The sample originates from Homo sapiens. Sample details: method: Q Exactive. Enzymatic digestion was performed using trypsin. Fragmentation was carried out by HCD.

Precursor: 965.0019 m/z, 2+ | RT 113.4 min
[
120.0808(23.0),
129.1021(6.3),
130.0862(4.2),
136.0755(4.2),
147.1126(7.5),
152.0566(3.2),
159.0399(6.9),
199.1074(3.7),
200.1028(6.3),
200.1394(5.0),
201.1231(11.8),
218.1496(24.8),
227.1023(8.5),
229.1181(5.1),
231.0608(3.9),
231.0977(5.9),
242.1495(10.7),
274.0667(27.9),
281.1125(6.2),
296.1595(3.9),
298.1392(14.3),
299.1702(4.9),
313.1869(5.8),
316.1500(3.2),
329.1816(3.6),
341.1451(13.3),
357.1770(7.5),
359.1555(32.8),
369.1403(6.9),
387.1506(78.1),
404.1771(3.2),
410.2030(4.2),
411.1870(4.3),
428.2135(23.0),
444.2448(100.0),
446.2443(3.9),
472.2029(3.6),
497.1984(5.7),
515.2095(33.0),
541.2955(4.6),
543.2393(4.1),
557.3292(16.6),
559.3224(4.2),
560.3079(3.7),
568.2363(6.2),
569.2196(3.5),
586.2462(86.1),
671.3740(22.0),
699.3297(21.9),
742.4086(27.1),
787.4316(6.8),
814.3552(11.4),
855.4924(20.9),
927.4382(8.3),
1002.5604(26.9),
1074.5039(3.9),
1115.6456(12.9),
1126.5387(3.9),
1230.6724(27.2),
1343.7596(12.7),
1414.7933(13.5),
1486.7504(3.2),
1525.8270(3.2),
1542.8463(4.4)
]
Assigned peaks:
m/z 147.1126: y1
m/z 218.1496: y2
m/z 444.2448: y4
m/z 557.3292: y5
m/z 671.3740: y6
m/z 742.4086: y7
m/z 855.4924: y8
m/z 1002.5604: y9
m/z 1115.6456: y10
m/z 1230.6724: y11
m/z 1343.7596: y12
m/z 1414.7933: y13
m/z 1542.8463: y14
m/z 159.0399: b1
m/z 274.0667: b2
m/z 387.1506: b3
m/z 515.2095: b4
m/z 586.2462: b5
m/z 699.3297: b6
m/z 814.3552: b7
m/z 927.4382: b8
m/z 1074.5039: b9
m/z 129.1021: y1-H2O
m/z 130.0862: y1-NH3
m/z 200.1394: y2-H2O
m/z 201.1231: y2-NH3
m/z 329.1816: y3-H2O
m/z 1525.8270: y14-NH3
m/z 369.1403: b3-H2O
m/z 497.1984: b4-H2O
m/z 568.2363: b5-H2O
m/z 569.2196: b5-NH3
m/z 359.1555: a3
m/z 199.1074: internal PE-CO
m/z 200.1028: internal QA
m/z 227.1023: internal PE
m/z 229.1181: internal DI
m/z 242.1495: internal IQ
m/z 298.1392: internal PEA
m/z 299.1702: internal LAN
m/z 313.1869: internal IQA
m/z 357.1770: internal DIQ
m/z 428.2135: internal DIQA
m/z 120.0808: imm(F)
Leading candidate: [+43.0058]-DDIQALDIFLANLPEAK
Conf.: 99%
Other possibilities: none found
PTMs: carbamylation on the N-terminus | Molecular formula: C86H137N21O29 | Precursor mass error: +0.1 ppm | Intensity explained: 89% | Neutral mass: 1927.989 Da